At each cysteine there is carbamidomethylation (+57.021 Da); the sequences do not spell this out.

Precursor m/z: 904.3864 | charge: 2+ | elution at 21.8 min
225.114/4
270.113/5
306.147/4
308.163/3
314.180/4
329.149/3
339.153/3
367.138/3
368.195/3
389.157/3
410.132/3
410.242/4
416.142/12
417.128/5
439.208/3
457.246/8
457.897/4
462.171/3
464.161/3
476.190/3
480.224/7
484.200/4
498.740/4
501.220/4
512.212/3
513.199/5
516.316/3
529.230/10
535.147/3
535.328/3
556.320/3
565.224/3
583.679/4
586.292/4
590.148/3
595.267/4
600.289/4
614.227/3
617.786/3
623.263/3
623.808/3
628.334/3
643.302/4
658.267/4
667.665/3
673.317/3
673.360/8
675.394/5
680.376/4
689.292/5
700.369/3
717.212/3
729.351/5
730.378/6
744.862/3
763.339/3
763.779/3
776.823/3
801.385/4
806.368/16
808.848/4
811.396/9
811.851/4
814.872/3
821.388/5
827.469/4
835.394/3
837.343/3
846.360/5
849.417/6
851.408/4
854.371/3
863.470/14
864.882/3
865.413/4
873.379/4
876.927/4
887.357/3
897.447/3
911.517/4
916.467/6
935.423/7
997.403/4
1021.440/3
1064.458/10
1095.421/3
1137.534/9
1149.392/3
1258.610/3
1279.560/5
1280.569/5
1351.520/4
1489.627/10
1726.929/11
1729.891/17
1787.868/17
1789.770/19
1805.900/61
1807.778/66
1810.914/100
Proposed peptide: NADDISQEEYGEFYK
Assignment confidence: good
PTMs: none
Formula: C79H110N18O31
Share of listed intensity explained: 23%
Precursor neutral mass: 1806.758 Da
Ion assignments: 416.14 -> b4; 457.25 -> y3; 529.23 -> b5; 586.29 -> y4; 643.30 -> y5; 806.37 -> y6; 811.85 -> y13^2; 935.42 -> y7; 1064.46 -> y8; 1279.56 -> y10; 1280.57 -> y10+i; 1351.52 -> b12; 1489.63 -> y12-18; 1807.78 -> precursor

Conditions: Digestion was done with trypsin. The mass spectrometer used for acquisition was timsTOF Pro.